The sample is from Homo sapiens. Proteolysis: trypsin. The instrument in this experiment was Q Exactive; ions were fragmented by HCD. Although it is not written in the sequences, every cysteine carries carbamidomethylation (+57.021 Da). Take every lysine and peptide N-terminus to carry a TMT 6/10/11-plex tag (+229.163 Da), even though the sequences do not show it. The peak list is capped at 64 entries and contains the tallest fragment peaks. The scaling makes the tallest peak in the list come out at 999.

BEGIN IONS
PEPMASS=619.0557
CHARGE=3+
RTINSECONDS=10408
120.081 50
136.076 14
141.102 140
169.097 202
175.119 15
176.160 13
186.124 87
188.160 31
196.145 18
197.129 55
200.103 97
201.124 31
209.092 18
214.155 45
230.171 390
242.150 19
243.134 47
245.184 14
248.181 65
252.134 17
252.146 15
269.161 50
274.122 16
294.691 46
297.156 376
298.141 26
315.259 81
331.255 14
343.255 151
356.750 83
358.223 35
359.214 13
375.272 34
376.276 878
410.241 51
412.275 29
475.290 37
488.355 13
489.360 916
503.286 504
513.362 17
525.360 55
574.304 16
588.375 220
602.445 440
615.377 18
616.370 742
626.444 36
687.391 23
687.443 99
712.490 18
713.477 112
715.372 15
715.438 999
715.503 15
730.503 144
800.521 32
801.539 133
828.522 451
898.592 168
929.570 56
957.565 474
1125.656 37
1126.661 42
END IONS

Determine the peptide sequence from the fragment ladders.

In neutral form, the 3+ precursor at m/z 619.0557 has a mass of 1854.145 Da.

Series: y; read from: C-terminus; start: water plus a proton (19.018):
y1 376.276: +357.258 = K(+229.16)
y2 489.360: +113.084 = L/I
y3 602.445: +113.085 = L/I
y4 730.503: +128.058 = Q
y5 801.539: +71.036 = A
y6 898.592: +97.053 = P
Gap from the last y ion to MH+: 956.56 = a gap, left open

In the b series, reading runs from the N-terminus and begins at a proton (1.007):
b1 343.255: +342.248 = L/I with the terminal +229.16
b2 503.286: +160.031 = C(+57.02)
b3 616.370: +113.084 = L/I
b4 715.438: +99.068 = V
b5 828.522: +113.084 = L/I
b6 957.565: +129.043 = E
b8 1125.656: +168.091 = a mass that would fit A + P

This spectrum was matched to ICIVIEPAQLLK, which has a computed mass of 1854.142 Da. These steps cannot tell L from I.

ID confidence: 99%
What each peak is:
141.102 internal PA-CO
169.097 internal PA
200.103 internal AQ
214.155 internal QL-CO
230.171 whole tag
242.150 internal QL
243.134 internal IE
245.184 y2²⁺
274.122 internal CI
297.156 internal PAQ
298.141 internal EPA
315.259 a1
343.255 b1
376.276 y1
410.241 internal PAQL
475.290 a2
489.360 y2
503.286 b2
588.375 a3
602.445 y3
616.370 b3
687.443 a4
712.490 y4-H2O
713.477 y4-NH3
715.438 b4
730.503 y4
801.539 y5
828.522 b5
898.592 y6
929.570 a6
957.565 b6
1125.656 b8
1126.661 b8 M+1